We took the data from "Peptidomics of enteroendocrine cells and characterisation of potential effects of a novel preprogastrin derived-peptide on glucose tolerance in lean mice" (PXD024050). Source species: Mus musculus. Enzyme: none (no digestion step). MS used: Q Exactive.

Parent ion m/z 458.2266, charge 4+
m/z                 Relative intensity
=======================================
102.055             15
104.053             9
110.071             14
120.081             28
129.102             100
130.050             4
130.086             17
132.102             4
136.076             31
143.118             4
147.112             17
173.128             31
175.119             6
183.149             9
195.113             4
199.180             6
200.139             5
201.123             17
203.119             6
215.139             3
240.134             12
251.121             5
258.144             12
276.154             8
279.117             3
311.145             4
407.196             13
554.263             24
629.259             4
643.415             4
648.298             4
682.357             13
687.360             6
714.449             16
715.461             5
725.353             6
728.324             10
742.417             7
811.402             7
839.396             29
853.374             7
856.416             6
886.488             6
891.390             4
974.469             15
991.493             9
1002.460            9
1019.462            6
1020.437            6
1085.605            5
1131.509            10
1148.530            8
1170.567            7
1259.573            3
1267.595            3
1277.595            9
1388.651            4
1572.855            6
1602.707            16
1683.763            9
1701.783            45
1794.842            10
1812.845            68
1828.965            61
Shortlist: {"KVDRNENYEKFMEK": 0.99}
Chemical formula: C79H124N22O26S; Mass error: -0.3 ppm; Matched intensity: 52%; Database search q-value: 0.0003; Source protein: Fatty acid-binding protein, intestinal (Fabp2, P55050); Precursor neutral mass: 1828.877 Da; Stretches of unproven order: D3-N7
Fragment assignments: 102.055 is Imm-E | 104.053 is Imm-M | 120.081 is Imm-F | 129.102 is y1-H2O | 130.086 is y1-NH3 | 136.076 is Imm-Y | 147.112 is y1 | 258.144 is y2-H2O | 276.154 is y2 | 407.196 is y3 | 554.263 is y4 | 682.357 is y5 | 725.353 is b6-NH3 | 811.402 is y6 | 839.396 is b7-NH3 | 856.416 is b7 | 974.469 is y7 | 1002.460 is b8-NH3 | 1131.509 is b9-NH3 | 1148.530 is b9 | 1602.707 is y12 | 1683.763 is b13 | 1701.783 is y13